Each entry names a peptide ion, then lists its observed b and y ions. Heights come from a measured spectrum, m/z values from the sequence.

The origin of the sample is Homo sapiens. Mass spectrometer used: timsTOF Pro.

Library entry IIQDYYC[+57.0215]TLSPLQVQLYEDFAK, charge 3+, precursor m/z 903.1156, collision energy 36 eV
725.882(100) [y12++]; 772.351(89) [y6]; 355.234(78) [b3]; 1537.790(67) [y13]; 609.288(65) [y5]; 480.245(62) [y4]; 507.251(60) [y8++]; 769.398(54) [y13++]
633.324(50) [b5]; 1057.466(48) [b8]; 885.435(45) [y7]; 956.418(43) [b7]; 1240.621(42) [y10]; 796.388(39) [b6]; 1257.582(28) [b10]; 1170.550(27) [b9]
1112.562(23) [y9]; 1013.494(10) [y8]

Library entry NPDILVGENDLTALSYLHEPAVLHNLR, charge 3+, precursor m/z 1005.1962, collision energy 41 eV
652.366(100) [b6]; 1181.611(91) [y21++]; 553.298(90) [b5]; 440.214(88) [b4]; 652.389(70) [y5]; 1231.145(68) [y22++]; 919.547(58) [y8]; 1287.687(54) [y23++]
593.328(51) [y10++]; 1153.100(46) [y20++]; 212.103(45) [b2]; 1181.600(42) [b22++]; 1401.743(42) [y25++]; 866.978(41) [y15++]; 1088.579(41) [y19++]; 327.130(40) [b3]
709.388(39) [b7]; 539.305(36) [y4]; 974.044(35) [y17++]; 1048.590(34) [y9]; 917.502(31) [y16++]; 402.246(29) [y3]; 983.499(29) [b18++]; 1344.229(24) [y24++]
831.460(21) [y14++]; 1048.021(21) [b19++]; 1461.796(20) [y12]; 649.870(17) [y11++]; 838.430(15) [b8]; 1548.828(15) [y13]; 1298.733(13) [y11]

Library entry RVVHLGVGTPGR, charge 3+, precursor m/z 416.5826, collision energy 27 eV
487.262(100) [y5]; 355.245(90) [b3]; 643.352(87) [y7]; 329.193(59) [y3]; 492.304(48) [b4]; 246.656(44) [b4++]; 331.708(40) [b6++]; 256.177(34) [b2]
303.198(32) [b5++]; 662.410(29) [b6]; 756.436(23) [y8]; 893.495(19) [y9]; 586.331(11) [y6]; 430.241(10) [y4]; 818.500(5) [b8]

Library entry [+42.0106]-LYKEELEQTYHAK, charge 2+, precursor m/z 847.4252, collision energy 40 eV
747.378(100) [y6]; 1247.590(91) [y10]; 518.272(87) [y4]; 576.303(71) [b4]; 705.345(53) [b5]; 1375.685(51) [y11]; 319.165(50) [b2]; 876.421(50) [y7]
818.429(50) [b6]; 218.150(46) [y2]; 355.209(43) [y3]; 619.320(35) [y5]; 1176.578(28) [b9]; 447.260(24) [b3]; 989.505(20) [y8]; 1118.548(18) [y9]
1476.701(18) [b11]; 1547.738(17) [b12]; 1075.531(9) [b8]

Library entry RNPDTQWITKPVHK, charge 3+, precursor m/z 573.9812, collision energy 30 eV
712.337(100) [b6]; 619.356(47) [y10++]; 584.279(43) [b5]; 292.643(42) [b5++]; 504.803(38) [y8++]; 669.352(38) [b11++]; 480.293(37) [y4]; 556.778(33) [b9++]
709.436(29) [y6]; 284.172(28) [y2]; 898.417(27) [b7]; 822.520(26) [y7]; 271.151(26) [b2]; 483.231(23) [b4]; 718.886(23) [b12++]; 1011.501(17) [b8]
1112.548(16) [b9]; 608.388(13) [y5]; 787.415(12) [b13++]; 383.240(5) [y3]

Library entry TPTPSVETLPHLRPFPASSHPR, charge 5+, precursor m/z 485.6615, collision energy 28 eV
749.905(100) [y13++]; 701.379(65) [y12++]; 199.108(61) [b2]; 583.309(51) [b6]; 712.351(51) [b7]; 300.155(49) [b3]; 632.849(49) [y11++]; 376.196(47) [y7++]
837.454(47) [b15++]; 272.172(45) [y2]; 576.307(40) [y10++]; 898.453(37) [y8]; 926.483(35) [b9]; 751.385(32) [y7]; 498.257(28) [y9++]; 654.332(25) [y6]
484.240(20) [b5]; 995.506(20) [y9]; 583.295(19) [y5]; 496.263(16) [y4]; 813.399(16) [b8]; 409.231(8) [y3]

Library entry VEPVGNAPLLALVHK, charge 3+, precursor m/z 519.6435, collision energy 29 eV
496.324(100) [y4]; 890.582(84) [y8]; 326.171(74) [b3]; 680.445(69) [y6]; 567.361(64) [y5]; 229.118(55) [b2]; 616.380(52) [y12++]; 445.795(48) [y8++]
397.268(40) [y7++]; 596.304(39) [b6]; 284.172(37) [y2]; 793.529(34) [y7]; 383.240(33) [y3]; 664.906(33) [y13++]; 538.335(28) [y10++]; 1132.684(26) [y11]
667.341(17) [b7]; 961.619(17) [y9]; 1075.662(16) [y10]

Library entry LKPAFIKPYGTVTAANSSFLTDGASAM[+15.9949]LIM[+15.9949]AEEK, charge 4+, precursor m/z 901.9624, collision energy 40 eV
1054.083(100) [b20++]; 658.392(87) [b12++]; 997.541(78) [b19++]; 924.007(77) [b18++]; 779.953(72) [b15++]; 476.235(68) [y4]; 242.186(67) [b2]; 623.271(67) [y5]
641.805(65) [y12++]; 534.259(60) [y9++]; 849.439(58) [y7]; 448.292(55) [b8++]; 577.775(54) [y10++]; 498.741(45) [y8++]; 613.294(45) [y11++]; 699.318(44) [y13++]
1190.631(42) [b23++]; 749.842(40) [y14++]; 744.435(39) [b14++]; 1058.640(39) [b9]; 557.345(38) [b5]; 1067.511(38) [y9]; 1487.862(37) [b14]; 798.524(36) [b7]
670.429(35) [b6]; 1154.543(35) [y10]; 1498.676(35) [y14]; 405.198(33) [y3]; 806.384(32) [y15++]; 1162.120(32) [b22++]; 1104.607(31) [b21++]; 410.276(31) [b4]
996.474(31) [y8]; 1226.150(27) [b24++]; 276.155(25) [y2]; 1225.580(25) [y11]; 836.975(24) [b16++]; 1282.602(23) [y12]; 1274.101(20) [y25++]; 736.355(17) [y6]
1397.629(9) [y13]; 608.858(8) [b11++]

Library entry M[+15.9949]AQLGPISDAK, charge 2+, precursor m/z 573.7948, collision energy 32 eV
687.367(100) [y7]; 347.138(64) [b3]; 630.346(54) [y6]; 800.451(43) [y8]; 420.209(37) [y4]; 533.293(23) [y5]; 999.547(18) [y10]; 727.381(16) [b7]
460.222(14) [b4]; 333.177(10) [y3]; 928.510(9) [y9]; 1000.477(7) [b10]; 929.440(5) [b9]; 517.244(4) [b5]

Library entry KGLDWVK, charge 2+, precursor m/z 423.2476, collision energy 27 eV
717.393(100) [y6]; 414.235(65) [b4]; 600.314(61) [b5]; 246.181(60) [y2]; 547.287(51) [y4]; 660.372(47) [y5]; 432.261(22) [y3]; 699.382(20) [b6]

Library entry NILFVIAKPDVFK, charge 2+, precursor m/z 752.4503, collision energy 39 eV
605.329(100) [y5]; 341.218(69) [b3]; 488.287(62) [b4]; 733.424(49) [y6]; 917.545(43) [y8]; 1016.614(36) [y9]; 587.355(34) [b5]; 393.250(34) [y3]
294.181(33) [y2]; 804.461(31) [y7]; 228.134(22) [b2]; 700.439(20) [b6]; 1276.766(13) [y11]; 771.476(12) [b7]; 1163.682(11) [y10]; 508.277(11) [y4]
1111.651(8) [b10]; 1210.719(7) [b11]

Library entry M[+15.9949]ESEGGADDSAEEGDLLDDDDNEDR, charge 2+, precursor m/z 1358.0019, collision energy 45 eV
908.294(100) [b9]; 277.085(89) [b2]; 993.339(80) [y8]; 364.117(69) [b3]; 793.267(68) [b8]; 878.312(58) [y7]; 1106.423(58) [y9]; 1066.363(51) [b11]
648.258(30) [y5]; 1324.448(30) [b13]; 533.231(14) [y4]

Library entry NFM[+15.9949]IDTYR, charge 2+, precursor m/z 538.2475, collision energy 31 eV
667.341(100) [y5]; 439.230(66) [y3]; 554.257(42) [y4]; 338.182(20) [y2]; 814.376(19) [y6]; 262.119(14) [b2]; 961.445(12) [y7]; 409.154(10) [b3]
522.238(6) [b4]

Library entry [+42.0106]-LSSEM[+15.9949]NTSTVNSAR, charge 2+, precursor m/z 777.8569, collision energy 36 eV
734.379(100) [y7]; 459.209(78) [b4]; 447.231(51) [y4]; 647.347(42) [y6]; 1096.505(27) [y10]; 546.299(26) [y5]; 835.427(23) [y8]; 333.188(19) [y3]
949.470(19) [y9]; 821.335(17) [b7]; 1225.548(17) [y11]; 330.166(16) [b3]; 1312.580(16) [y12]; 606.244(15) [b5]; 246.156(14) [y2]; 720.287(10) [b6]
243.134(9) [b2]; 1380.595(9) [b13]; 1222.526(8) [b11]; 1108.483(6) [b10]; 1399.612(6) [y13]; 908.367(3) [b8]